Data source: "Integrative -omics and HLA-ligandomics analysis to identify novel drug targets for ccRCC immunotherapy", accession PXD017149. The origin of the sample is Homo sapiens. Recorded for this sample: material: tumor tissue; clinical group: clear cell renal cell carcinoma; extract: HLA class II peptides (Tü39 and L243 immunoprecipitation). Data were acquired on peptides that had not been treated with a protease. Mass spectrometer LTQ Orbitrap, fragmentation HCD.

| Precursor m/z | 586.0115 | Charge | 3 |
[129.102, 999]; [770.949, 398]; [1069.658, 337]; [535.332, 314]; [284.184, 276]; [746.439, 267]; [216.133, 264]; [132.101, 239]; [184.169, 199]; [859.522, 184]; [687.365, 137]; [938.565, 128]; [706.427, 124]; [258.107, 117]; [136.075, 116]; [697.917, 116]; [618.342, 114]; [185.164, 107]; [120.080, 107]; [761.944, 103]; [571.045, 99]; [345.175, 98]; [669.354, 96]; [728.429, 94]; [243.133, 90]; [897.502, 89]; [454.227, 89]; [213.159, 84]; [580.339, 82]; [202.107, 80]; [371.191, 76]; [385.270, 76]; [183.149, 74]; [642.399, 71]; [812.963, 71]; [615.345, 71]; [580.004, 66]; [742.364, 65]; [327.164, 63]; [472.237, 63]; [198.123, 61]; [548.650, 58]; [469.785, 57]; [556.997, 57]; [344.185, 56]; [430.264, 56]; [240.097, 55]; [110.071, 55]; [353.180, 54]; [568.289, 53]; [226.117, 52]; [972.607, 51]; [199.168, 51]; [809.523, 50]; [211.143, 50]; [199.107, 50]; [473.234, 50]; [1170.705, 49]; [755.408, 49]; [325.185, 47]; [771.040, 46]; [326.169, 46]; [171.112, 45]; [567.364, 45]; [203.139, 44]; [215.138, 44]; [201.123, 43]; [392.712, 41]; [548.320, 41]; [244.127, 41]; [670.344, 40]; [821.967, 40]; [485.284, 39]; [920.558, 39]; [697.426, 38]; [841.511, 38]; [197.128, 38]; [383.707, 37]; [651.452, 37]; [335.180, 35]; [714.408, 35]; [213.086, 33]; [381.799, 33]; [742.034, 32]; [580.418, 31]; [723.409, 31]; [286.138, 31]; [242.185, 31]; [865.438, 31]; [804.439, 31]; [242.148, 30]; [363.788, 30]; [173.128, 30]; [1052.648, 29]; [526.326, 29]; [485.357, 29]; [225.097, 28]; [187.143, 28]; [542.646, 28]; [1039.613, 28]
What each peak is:
132.101	y1
183.149	PL-CO internal
187.143	LT-CO internal
197.128	LT-H2O internal
198.123	b2-H2O
199.107	b2-NH3
211.143	PL internal
215.138	LT internal
216.133	b2
240.097	EQ-H2O internal
242.148	QL internal
242.185	IK internal
243.133	y2-H2O
258.107	EQ internal
327.164	b3-H2O
335.180	b6-H2O++
344.185	b6++
345.175	b3
353.180	EQL-H2O internal
371.191	EQL internal
383.707	b7-H2O++
392.712	b7++
430.264	y8++
472.237	y5-H2O
473.234	b4
526.326	y10-H2O++
535.332	y10++
556.997	y15+++
580.004	prec-H2O+++
580.339	prec-NH3+++
580.418	PLIKK internal
618.342	y6
642.399	y12++
651.452	PLIKKA internal
669.354	b6-H2O
670.344	b6-NH3
687.365	b6
697.426	y13-H2O++
697.917	b13++
706.427	y13++
728.429	y7-H2O
746.439	y7
761.944	y14-H2O++
770.949	y14++
812.963	b15++
841.511	y8-H2O
859.522	y8
897.502	b8
972.607	y9
1069.658	y10
1170.705	y11
Call: SKEQLTPLIKKAGTEL, almost certain
PTMs: none
Molecular formula: C78H138N20O25
Mass error: -0.9 ppm
Share of listed intensity explained: 55%
Bond coverage: 12 of 15
Source protein: Apolipoprotein A-II (APOA2, P02652)
Residues whose order the peaks leave open: K11-G13, T14-E15